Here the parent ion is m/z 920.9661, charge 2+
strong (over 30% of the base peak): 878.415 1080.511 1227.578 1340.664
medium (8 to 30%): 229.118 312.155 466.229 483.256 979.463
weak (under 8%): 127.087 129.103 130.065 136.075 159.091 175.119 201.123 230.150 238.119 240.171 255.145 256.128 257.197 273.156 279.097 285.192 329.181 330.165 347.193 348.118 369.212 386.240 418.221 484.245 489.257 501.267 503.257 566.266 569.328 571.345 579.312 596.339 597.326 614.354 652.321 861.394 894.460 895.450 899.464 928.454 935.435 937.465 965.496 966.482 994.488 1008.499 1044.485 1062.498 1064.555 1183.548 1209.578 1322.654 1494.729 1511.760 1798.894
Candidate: DLTK[Carbamyl]IFTTPEYAGWR [high, 90%]
Mods: carbamylation on K4
Molecular formula: C85H125N21O25
Monoisotopic mass: 1839.9155 Da
Precursor mass error: +1.1 ppm
Share of listed intensity explained: 83%
Backbone bonds with an ion: 11 of 14
From protein: Type VI secretion system sheath protein TssC1 (tssC1, Q9I748)
Position in protein: 215-229
Organism: Pseudomonas aeruginosa
Peak identities: 175.119 [y1 +R], 418.221 [y3 +GW], 489.257 [y4 +A], 652.321 [y5 +Y], 878.415 [y7 +PE], 979.463 [y8 +T], 1080.511 [y9 +T], 1227.578 [y10 +F], 1340.664 [y11 +I], 1511.760 [y12 +K[Carbamyl]], 229.118 [b2 +DL], 330.165 [b3 +T], 501.267 [b4 +K[Carbamyl]], 614.354 [b5 +I], 861.394 [y7-17], 1062.498 [y9-18], 1209.578 [y10-18], 1322.654 [y11-18], 1494.729 [y12-17], 312.155 [b3-18], 483.256 [b4-18], 484.245 [b4-17], 596.339 [b5-18], 597.326 [b5-17], 201.123 [a2], 255.145 [TK[Carbamyl]-18 internal], 257.197 [K[Carbamyl]I-28 internal], 273.156 [TK[Carbamyl] internal], 285.192 [K[Carbamyl]I internal], 386.240 [LTK[Carbamyl] internal], 136.075 [imm. Y], 159.091 [imm. W]

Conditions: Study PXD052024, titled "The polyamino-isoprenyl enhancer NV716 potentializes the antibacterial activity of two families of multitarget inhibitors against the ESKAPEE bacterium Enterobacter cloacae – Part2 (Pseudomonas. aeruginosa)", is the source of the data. The sample analysed here came from Pseudomonas aeruginosa BWHPSA046. Protein digestion was performed with trypsin. MS instrument: Q Exactive Plus. The software merged each recognised isotope cluster into one peak at charge 1.